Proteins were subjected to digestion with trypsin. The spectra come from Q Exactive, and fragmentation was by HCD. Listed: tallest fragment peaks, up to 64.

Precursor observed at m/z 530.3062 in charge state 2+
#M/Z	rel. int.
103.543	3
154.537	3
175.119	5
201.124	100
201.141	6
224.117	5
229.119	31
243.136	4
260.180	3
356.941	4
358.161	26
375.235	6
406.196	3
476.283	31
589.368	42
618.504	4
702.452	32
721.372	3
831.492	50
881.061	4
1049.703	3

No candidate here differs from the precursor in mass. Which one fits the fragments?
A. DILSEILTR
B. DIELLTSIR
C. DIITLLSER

B, sequence DIELLTSIR.

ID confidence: near certain
Fragment ions: 175.119 -> y1+ | 201.124 -> a2+ | 229.119 -> b2+ | 243.136 -> IE internal | 358.161 -> b3+ | 375.235 -> y3+ | 476.283 -> y4+ | 589.368 -> y5+ | 702.452 -> y6+ | 831.492 -> y7+